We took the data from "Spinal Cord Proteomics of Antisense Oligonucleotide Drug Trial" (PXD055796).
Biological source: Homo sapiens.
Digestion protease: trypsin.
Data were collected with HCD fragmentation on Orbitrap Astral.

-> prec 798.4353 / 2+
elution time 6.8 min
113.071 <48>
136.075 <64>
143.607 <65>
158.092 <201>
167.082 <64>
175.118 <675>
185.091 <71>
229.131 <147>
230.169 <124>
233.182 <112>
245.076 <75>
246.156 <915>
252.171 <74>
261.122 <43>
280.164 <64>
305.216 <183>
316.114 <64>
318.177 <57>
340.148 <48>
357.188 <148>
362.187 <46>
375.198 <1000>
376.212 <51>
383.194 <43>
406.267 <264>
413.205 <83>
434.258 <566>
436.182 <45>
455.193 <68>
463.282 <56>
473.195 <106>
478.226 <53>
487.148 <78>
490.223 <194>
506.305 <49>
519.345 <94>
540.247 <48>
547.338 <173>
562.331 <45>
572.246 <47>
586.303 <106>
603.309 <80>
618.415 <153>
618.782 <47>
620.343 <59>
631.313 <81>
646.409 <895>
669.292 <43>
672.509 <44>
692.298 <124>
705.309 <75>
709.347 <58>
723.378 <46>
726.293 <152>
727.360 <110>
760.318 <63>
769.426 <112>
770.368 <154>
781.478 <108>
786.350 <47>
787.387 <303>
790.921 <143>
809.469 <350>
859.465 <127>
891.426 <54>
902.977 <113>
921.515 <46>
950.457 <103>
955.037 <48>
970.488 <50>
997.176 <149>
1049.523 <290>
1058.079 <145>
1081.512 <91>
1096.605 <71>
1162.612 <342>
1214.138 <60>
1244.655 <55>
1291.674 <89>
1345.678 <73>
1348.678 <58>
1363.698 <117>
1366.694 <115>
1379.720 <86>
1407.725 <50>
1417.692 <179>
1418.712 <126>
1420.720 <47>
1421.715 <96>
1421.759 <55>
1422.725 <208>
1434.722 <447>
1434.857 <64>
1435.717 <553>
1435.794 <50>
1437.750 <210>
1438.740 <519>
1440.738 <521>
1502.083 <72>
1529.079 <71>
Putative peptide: (tmtpro)-EIVYPSIDEAR
ID confidence: 0.99
Modifications: a TMTpro tag on the N-terminus | Calculated monoisotopic mass: 1594.8527 Da | Error: +2.1 ppm | Intensity explained: 52% | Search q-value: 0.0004 | Source protein: Phosphatidylinositol-3-phosphate phosphatase MTMR1 (MTMR1, Q13613) | Residues the ladder does not order: P5-S6
Ions assigned:
* 375.198 = y3+
* 246.156 = y2+
* 646.409 = b3+
* 175.118 = y1+
* 434.258 = b1+
* 809.469 = b4+
* 1162.612 = y10+
* 787.387 = y7+
* 1049.523 = y9+
* 406.267 = a1+
* 158.092 = y1-NH3+
* 490.223 = y4+
* 305.216 = tag ion
* 547.338 = b2+
* 770.368 = y7-NH3+
* 618.415 = a3+
* 357.188 = y3-H2O+
* 229.131 = y2-NH3+
* 781.478 = a4+
* 473.195 = y4-NH3+
* 950.457 = y8+
* 519.345 = a2+
* 413.205 = internal PSID
* 603.309 = y5+
* 245.076 = internal DE
* 185.091 = internal PS
* 136.075 = imm(Y)
* 167.082 = internal PS-H2O
* 316.114 = internal DEA
* 1421.759 = b10+
* 261.122 = internal YP